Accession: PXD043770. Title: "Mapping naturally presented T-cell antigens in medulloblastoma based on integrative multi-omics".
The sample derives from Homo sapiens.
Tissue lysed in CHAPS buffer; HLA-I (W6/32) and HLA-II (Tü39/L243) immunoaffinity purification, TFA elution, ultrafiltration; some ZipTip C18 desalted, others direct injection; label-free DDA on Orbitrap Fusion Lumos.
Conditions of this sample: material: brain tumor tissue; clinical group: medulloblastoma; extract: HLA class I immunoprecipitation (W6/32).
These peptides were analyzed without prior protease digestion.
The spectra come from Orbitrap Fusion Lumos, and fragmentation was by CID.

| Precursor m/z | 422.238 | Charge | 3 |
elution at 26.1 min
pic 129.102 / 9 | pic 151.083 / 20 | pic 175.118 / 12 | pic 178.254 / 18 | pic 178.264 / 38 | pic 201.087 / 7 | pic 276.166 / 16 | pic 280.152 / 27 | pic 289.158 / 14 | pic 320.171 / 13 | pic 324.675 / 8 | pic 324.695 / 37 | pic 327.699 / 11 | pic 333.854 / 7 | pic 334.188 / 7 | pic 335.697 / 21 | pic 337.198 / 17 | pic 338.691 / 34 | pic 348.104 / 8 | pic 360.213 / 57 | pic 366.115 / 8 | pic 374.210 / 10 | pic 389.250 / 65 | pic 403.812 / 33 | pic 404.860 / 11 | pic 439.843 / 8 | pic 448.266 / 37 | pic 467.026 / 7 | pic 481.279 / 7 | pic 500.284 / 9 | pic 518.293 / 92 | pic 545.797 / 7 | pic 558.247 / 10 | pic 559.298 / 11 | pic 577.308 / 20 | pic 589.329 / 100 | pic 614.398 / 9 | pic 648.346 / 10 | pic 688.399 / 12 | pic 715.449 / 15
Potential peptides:
1. RYKEVAELTR: high
PTMs: none
Bond coverage: 8 of 9
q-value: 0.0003
Measured neutral mass: 1263.692 Da
Peak labels:
pic 129.102 / 9 "?" | pic 151.083 / 20 "?" | pic 175.118 / 12 "y1" | pic 178.254 / 18 "?" | pic 178.264 / 38 "?" | pic 201.087 / 7 "internal AE" | pic 276.166 / 16 "y2" | pic 280.152 / 27 "b4-H2O++" | pic 289.158 / 14 "b4++" | pic 320.171 / 13 "b2" | pic 324.675 / 8 "?" | pic 324.695 / 37 "?" | pic 327.699 / 11 "?" | pic 333.854 / 7 "?" | pic 334.188 / 7 "?" | pic 335.697 / 21 "y6-H2O++" | pic 337.198 / 17 "?" | pic 338.691 / 34 "b5++" | pic 348.104 / 8 "?" | pic 360.213 / 57 "?" | pic 366.115 / 8 "?" | pic 374.210 / 10 "b6++" | pic 389.250 / 65 "y3" | pic 403.812 / 33 "?" | pic 404.860 / 11 "?" | pic 439.843 / 8 "?" | pic 448.266 / 37 "b3" | pic 467.026 / 7 "?" | pic 481.279 / 7 "?" | pic 500.284 / 9 "y4-H2O" | pic 518.293 / 92 "y4" | pic 545.797 / 7 "b9++" | pic 558.247 / 10 "?" | pic 559.298 / 11 "b4-H2O" | pic 577.308 / 20 "b4" | pic 589.329 / 100 "y5" | pic 614.398 / 9 "?" | pic 648.346 / 10 "?" | pic 688.399 / 12 "y6" | pic 715.449 / 15 "?"